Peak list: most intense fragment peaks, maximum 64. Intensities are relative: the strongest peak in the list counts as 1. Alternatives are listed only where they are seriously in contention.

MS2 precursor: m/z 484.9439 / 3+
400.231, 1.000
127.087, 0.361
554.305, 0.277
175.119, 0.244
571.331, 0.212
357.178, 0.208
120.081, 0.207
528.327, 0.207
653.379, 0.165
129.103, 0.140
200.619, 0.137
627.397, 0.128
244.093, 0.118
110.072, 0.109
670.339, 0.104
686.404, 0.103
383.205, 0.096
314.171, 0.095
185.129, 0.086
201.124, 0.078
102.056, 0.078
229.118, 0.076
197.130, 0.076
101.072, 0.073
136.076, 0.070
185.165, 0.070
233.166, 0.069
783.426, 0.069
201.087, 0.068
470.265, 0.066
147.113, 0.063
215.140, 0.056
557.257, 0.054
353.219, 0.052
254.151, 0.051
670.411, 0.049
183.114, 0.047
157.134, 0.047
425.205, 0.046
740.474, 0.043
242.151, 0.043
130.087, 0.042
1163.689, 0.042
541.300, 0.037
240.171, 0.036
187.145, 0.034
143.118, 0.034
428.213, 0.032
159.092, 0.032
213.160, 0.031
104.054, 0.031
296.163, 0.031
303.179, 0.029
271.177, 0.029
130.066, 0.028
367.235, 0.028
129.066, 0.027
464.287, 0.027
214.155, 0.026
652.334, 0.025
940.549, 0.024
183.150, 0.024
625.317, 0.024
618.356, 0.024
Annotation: y1 +R (175.119); y2 +Q (303.179); y3 +P (400.231); y3 2+ (200.619); y4 +K(carb) (571.331); b2 +LD (229.118); b3 +Q (357.178); b4 +L (470.265); b5 +A (541.300); b6 +E (670.339); b7 +I (783.426); y3-NH3 (383.205); y4-NH3 (554.305); y5-NH3 (653.379); b6-H2O (652.334); a2 (201.124); LA-CO internal (157.134); LA internal (185.129); IV-CO internal (185.165); AE internal (201.087); IV internal (213.160); QL-CO internal (214.155); QL internal (242.151); DQ internal (244.093); VK(carb) internal (271.177); LAE-H2O internal (296.163); LAE internal (314.171); DQLA internal (428.213); imm(Q) (101.072); imm(E) (102.056)
ID: LDQLAEIVK(carb)PQR, probability 90%
Modified residues: carbamylation on K9
Chemical formula: C63H109N19O20
Calculated monoisotopic mass: 1451.8096 Da
Precursor error: +0.2 ppm
Share of listed intensity explained: 60%
Bonds covered: 10 of 11
Precursor neutral mass: 1451.810 Da
Order not shown by the fragments: L1-D2

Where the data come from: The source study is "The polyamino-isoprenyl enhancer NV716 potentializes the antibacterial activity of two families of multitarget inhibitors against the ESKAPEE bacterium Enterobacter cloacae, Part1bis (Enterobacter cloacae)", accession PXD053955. Source organism: Enterobacter cloacae. Sample conditions: strain: ATCC 23355; material: cell lysate; extract: streptavidin enrichment of click-labelled proteins. Proteolytic enzyme: trypsin. The spectra were recorded on Q Exactive Plus. Charge deconvolution was applied to those fragments whose charge was readable.